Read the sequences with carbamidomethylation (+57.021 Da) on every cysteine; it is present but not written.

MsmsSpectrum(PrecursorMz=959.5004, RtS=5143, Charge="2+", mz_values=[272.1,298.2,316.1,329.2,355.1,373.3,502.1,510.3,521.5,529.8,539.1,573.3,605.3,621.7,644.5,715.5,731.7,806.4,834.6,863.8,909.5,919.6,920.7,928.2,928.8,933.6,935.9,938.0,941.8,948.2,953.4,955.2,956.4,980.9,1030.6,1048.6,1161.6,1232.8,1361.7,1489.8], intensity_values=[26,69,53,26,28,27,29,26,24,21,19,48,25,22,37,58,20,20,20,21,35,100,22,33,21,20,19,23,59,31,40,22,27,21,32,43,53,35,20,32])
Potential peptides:
1. TTLIGAEAIEGFAAAETPR - firm, 99%
Modifications: none | Monoisotopic mass: 1916.9844 Da | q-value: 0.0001 | Precursor neutral mass: 1916.986 Da | Residues whose order the peaks leave open: T1-L3, G5-A6, G11-F12, P18-R19
Peak labels:
y_2: 272.1
y_3: 373.3
y_4: 502.1
y_5: 573.3
y_6: 644.5
y_7: 715.5
y_9: 919.6
y_10: 1048.6
y_11: 1161.6
y_12: 1232.8
y_13: 1361.7
y_15: 1489.8
b_3: 316.1
b_3-18: 298.2
y_9+i: 920.7

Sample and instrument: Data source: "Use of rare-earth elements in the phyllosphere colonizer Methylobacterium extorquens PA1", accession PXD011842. Derived from Methylorubrum extorquens PA1. Conditions of this sample: strain: PA1; material: bacterial cells; setting: in planta (Arabidopsis thaliana phyllosphere). The digest was prepared with trypsin. Spectra were recorded on Orbitrap Fusion using HCD fragmentation. Low-resolution MS/MS; allow 0.5 m/z on fragment masses.